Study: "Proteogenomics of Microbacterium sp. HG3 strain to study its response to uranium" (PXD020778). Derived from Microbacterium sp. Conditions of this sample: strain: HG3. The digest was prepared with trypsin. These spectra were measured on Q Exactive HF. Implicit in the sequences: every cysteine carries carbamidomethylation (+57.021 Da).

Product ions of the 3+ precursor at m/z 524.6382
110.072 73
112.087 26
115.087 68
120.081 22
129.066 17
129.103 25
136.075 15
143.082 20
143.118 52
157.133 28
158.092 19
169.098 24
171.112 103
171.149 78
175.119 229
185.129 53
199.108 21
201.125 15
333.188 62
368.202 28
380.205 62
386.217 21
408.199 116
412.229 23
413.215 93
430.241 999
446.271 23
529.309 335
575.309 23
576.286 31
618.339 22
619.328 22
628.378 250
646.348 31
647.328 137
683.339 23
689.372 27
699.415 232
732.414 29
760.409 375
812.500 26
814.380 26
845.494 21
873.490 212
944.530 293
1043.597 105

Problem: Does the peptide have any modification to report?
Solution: Modifications to report: none.

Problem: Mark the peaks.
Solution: y1 (175.119); y3 (333.188); y4 (430.241); y5 (529.309); y6 (628.378); y7 (699.415); y8 (812.500); b2 (143.082); b5 (408.199); b7 (576.286); b8 (647.328); b9 (760.409); b10 (873.490); b11 (944.530); b12 (1043.597); y1-NH3 (158.092); y4-H2O (412.229); y4-NH3 (413.215); a2 (115.087); a5 (380.205); a8 (619.328); a9 (732.414); a10 (845.494); internal AG (129.066); internal AV-CO (143.118); internal AL-CO (157.133); internal PA (169.098); internal AV (171.112); internal AL (185.129); internal PT (199.108); imm(H) (110.072); imm(R-NH3) (112.087)

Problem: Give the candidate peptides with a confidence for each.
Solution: {"AAAGHPAALLAVVPTGR": "secure"}